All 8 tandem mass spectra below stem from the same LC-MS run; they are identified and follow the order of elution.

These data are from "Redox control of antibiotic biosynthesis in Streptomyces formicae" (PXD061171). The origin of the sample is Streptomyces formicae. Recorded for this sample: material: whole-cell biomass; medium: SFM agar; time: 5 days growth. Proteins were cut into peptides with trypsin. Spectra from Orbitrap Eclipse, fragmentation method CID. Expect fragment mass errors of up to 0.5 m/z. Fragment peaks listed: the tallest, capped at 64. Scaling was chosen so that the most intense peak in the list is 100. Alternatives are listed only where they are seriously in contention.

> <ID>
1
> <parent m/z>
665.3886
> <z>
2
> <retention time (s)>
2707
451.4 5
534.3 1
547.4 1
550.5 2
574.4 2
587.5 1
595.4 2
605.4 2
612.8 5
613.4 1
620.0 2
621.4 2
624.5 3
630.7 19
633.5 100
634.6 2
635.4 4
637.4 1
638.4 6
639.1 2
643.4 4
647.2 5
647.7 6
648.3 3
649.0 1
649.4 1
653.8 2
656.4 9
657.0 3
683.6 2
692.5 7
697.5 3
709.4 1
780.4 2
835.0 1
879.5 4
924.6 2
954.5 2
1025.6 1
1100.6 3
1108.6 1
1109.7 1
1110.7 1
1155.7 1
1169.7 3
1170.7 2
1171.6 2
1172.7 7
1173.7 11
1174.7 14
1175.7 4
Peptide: (tmtpro)-AM(ox)DAAVK(tmtpro) (90%)
Elemental formula: C45[13C]14H102N10[15N]4O17S
From protein: D-alanyl-D-alanine carboxypeptidase (KY5_7901, A0A291QMI9)
Residues: 47-53
Fragment assignments: 451.4 [y1], 550.5 [y2], 621.4 [y3], 638.4 [b3], 656.4 [precursor-H2O^2], 692.5 [y4], 780.4 [b5], 879.5 [b6]

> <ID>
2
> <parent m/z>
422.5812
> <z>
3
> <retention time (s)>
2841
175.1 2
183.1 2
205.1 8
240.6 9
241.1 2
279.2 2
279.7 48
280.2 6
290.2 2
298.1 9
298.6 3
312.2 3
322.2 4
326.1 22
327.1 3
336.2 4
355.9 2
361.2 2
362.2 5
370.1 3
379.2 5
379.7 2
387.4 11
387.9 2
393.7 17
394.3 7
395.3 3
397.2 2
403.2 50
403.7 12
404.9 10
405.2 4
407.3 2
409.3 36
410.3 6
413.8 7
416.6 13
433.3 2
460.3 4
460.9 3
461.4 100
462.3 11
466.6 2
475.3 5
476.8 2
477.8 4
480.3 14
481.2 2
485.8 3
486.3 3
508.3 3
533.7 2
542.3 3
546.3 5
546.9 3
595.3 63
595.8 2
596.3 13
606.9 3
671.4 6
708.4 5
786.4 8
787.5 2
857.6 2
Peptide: (tmtpro)-GVPIDAPHR (99%)
Elemental formula: C50[13C]7H93N15[15N]2O15
From protein: Mannose-6-phosphate isomerase (KY5_3190c, A0A291Q9G4)
Residues: 111-119
Fragment assignments: 175.1 [y1], 205.1 [y3^2], 240.6 [y4^2], 279.7 [b3^2], 298.1 [y5^2], 312.2 [y2], 362.2 [b1], 393.7 [b5^2], 403.2 [y7^2], 409.3 [y3], 410.3 [y3 M+1], 416.6 [precursor-H2O^3], 433.3 [a2], 461.4 [b2], 462.3 [b2 M+1], 477.8 [b7^2], 480.3 [y4], 481.2 [y4 M+1], 546.3 [b8^2], 595.3 [y5], 671.4 [b4], 708.4 [y6], 786.4 [b5], 787.5 [b5 M+1], 857.6 [b6]

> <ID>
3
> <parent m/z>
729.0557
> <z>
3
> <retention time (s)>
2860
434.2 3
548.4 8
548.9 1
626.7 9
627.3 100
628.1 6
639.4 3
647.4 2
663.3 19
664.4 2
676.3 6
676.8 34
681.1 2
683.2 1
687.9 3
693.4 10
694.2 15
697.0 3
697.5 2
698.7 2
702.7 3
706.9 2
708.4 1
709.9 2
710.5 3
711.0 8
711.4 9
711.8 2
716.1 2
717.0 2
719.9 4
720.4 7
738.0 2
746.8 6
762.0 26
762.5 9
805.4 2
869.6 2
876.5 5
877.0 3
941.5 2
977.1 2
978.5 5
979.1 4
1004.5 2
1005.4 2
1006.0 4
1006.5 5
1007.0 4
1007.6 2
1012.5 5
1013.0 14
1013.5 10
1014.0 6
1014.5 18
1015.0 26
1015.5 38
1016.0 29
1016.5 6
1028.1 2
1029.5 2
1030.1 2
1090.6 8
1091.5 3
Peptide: (tmtpro)-EGGDK(tmtpro)PSC(cam)VAQSVSR (90%)
Elemental formula: C78[13C]14H155N23[15N]4O31S
From protein: Acyl dehydratase (KY5_1562, A0A291Q487)
Residues: 137-151
Fragment assignments: 434.2 [b1], 548.4 [b3], 663.3 [b4], 664.4 [b4 M+1], 711.4 [b8-H2O^2], 720.4 [b8^2], 762.0 [y11^2], 869.6 [b11^2], 876.5 [y14^2], 1090.6 [y10], 1091.5 [y10 M+1]

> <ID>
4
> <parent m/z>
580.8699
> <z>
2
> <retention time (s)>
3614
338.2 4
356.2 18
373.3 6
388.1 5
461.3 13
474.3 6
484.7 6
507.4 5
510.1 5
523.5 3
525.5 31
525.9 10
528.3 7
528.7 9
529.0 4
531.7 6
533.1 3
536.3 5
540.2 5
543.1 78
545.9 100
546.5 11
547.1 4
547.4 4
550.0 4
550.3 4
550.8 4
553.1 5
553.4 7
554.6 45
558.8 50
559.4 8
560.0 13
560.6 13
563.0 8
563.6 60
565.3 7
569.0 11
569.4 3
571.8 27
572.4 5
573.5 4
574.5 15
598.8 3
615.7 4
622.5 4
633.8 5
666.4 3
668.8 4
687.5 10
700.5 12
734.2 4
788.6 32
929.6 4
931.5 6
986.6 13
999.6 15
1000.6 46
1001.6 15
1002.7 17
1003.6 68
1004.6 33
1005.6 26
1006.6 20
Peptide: (tmtpro)-GVILTPTR (90%)
Elemental formula: C46[13C]7H94N12[15N]2O14
From protein: Putative ATP-dependent RNA helicase (KY5_3872c, A0A291QAR1)
Residues: 145-152
Fragment assignments: 356.2 [y3-NH3], 373.3 [y3], 461.3 [b2], 474.3 [y4], 546.5 [a3], 569.4 [y5-H2O], 571.8 [precursor-H2O^2], 574.5 [b3], 687.5 [b4], 700.5 [y6], 788.6 [b5], 986.6 [b7]

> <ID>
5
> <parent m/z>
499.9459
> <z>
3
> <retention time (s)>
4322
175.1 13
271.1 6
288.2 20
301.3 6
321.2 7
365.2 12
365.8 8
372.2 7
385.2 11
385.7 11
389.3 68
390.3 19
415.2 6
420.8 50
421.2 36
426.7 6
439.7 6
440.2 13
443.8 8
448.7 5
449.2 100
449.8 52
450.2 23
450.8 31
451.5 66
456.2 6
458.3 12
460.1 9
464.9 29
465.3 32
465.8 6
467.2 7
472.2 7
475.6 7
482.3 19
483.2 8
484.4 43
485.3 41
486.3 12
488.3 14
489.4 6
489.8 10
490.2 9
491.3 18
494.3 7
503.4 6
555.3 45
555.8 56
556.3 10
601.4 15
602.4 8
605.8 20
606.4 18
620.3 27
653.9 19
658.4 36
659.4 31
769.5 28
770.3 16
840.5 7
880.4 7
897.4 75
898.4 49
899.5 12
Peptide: (tmtpro)-ADYDAGVLTLR (99%)
Elemental formula: C60[13C]7H109N15[15N]2O21
Fragment assignments: 175.1 [y1], 271.1 [y2-NH3], 288.2 [y2], 301.3 [y5^2], 365.2 [y7^2], 372.2 [y3-NH3], 385.2 [b4^2], 389.3 [y3], 390.3 [y3 M+1], 420.8 [b5^2], 440.2 [b6-H2O^2], 449.2 [b6^2], 489.8 [b7-H2O^2], 491.3 [b2], 555.3 [b8^2], 601.4 [y5], 605.8 [b9^2], 658.4 [y6], 769.5 [b4], 770.3 [b4 M+1], 840.5 [b5], 897.4 [b6], 898.4 [b6 M+1]

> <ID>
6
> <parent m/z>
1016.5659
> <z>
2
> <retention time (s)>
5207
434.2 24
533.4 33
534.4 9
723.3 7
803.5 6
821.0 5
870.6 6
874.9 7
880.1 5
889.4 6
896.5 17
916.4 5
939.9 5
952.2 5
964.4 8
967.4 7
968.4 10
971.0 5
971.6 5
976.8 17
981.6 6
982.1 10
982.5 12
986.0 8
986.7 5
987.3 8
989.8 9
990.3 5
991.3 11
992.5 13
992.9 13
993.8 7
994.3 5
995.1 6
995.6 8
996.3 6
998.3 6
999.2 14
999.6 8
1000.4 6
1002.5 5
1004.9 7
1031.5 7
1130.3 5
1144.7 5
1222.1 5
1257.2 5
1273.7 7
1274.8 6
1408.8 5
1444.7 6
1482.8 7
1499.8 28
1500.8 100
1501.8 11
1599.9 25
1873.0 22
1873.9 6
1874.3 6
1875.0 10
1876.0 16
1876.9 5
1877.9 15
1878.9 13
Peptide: (tmtpro)-EVPEENGGITLLLTSR (90%)
Elemental formula: C82[13C]7H151N21[15N]2O30
From protein: GCN5-related N-acetyltransferase (KY5_6335c, A0A291QIS5)
Residues: 152-167
Fragment assignments: 434.2 [b1], 533.4 [b2], 534.4 [b2 M+1], 803.5 [y7], 870.6 [b5-H2O], 916.4 [y8], 1002.5 [b6], 1031.5 [a7], 1144.7 [y11], 1273.7 [y12], 1274.8 [y12 M+1], 1482.8 [y14-NH3], 1499.8 [y14]

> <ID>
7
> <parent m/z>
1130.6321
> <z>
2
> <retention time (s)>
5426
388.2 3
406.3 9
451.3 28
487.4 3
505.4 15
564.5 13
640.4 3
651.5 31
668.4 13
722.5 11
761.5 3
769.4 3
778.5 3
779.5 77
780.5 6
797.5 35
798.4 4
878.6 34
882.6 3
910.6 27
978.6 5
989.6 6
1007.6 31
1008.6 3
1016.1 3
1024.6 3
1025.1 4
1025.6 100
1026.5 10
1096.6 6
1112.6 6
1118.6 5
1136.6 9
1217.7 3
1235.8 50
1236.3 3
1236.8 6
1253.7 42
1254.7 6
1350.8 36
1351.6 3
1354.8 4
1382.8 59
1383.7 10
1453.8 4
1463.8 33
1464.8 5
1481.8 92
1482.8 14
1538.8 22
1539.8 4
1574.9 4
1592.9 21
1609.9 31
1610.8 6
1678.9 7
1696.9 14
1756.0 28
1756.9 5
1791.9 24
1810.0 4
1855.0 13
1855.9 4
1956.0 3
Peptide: (tmtpro)-TVYELDVEEVGASLK(tmtpro) (99%)
Elemental formula: C89[13C]14H168N18[15N]4O33
From protein: Single-stranded DNA-binding protein (KY5_4036c, A0A291QC54)
Residues: 97-111
Fragment assignments: 406.3 [b1], 451.3 [y1], 487.4 [b2-H2O], 505.4 [b2], 564.5 [y2], 640.4 [a3], 651.5 [y3], 668.4 [b3], 722.5 [y4], 761.5 [y5-H2O], 769.4 [a4], 779.5 [y5], 797.5 [b4], 798.4 [b4 M+1], 878.6 [y6], 882.6 [a5], 910.6 [b5], 989.6 [y7-H2O], 1007.6 [y7], 1025.6 [b6], 1026.5 [b6 M+1], 1096.6 [a7], 1118.6 [y8-H2O], 1136.6 [y8], 1217.7 [y9-H2O], 1235.8 [y9], 1253.7 [b8], 1254.7 [b8 M+1], 1350.8 [y10], 1351.6 [y10 M+1], 1354.8 [a9], 1382.8 [b9], 1383.7 [b9 M+1], 1453.8 [a10], 1463.8 [y11], 1464.8 [y11 M+1], 1481.8 [b10], 1482.8 [b10 M+1], 1538.8 [b11], 1539.8 [b11 M+1], 1574.9 [y12-H2O], 1592.9 [y12], 1609.9 [b12], 1610.8 [b12 M+1], 1678.9 [b13-H2O], 1696.9 [b13], 1756.0 [y13], 1756.9 [y13 M+1], 1791.9 [b14-H2O], 1810.0 [b14], 1855.0 [y14], 1855.9 [y14 M+1]

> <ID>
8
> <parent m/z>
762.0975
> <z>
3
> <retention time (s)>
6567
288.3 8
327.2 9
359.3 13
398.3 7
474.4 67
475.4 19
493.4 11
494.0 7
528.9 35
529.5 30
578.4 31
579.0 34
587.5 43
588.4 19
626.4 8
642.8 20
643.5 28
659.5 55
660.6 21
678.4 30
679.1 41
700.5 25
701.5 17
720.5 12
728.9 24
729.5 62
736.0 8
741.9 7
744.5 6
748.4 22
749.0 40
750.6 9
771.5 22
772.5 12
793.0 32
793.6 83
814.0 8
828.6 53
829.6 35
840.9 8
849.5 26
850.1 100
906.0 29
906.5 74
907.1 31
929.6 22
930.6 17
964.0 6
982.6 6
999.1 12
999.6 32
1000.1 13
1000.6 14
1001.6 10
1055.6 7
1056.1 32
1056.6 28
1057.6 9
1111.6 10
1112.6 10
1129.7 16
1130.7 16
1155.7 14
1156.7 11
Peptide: (tmtpro)-ALGLPNDAVEATGALLDALR (99%)
Elemental formula: C94[13C]7H171N25[15N]2O32
From protein: Transcription regulator [contains diacylglycerol kinase catalytic domain] (KY5_5369c, A0A291QFT3)
Residues: 102-121
Fragment assignments: 288.3 [y2], 359.3 [y3], 474.4 [y4], 475.4 [y4 M+1], 587.5 [y5], 588.4 [y5 M+1], 659.5 [b4], 660.6 [b4 M+1], 678.4 [b11^2], 700.5 [y6], 728.9 [b12^2], 771.5 [y7], 772.5 [y7 M+1], 793.0 [b14^2], 828.6 [y8], 829.6 [y8 M+1], 849.5 [b15^2], 906.0 [b16^2], 929.6 [y9], 930.6 [y9 M+1], 964.0 [b17^2], 982.6 [y10-H2O], 999.1 [b18^2], 1055.6 [b19^2], 1056.6 [b8], 1057.6 [b8 M+1], 1111.6 [y11-H2O], 1129.7 [y11], 1155.7 [b9], 1156.7 [b9 M+1]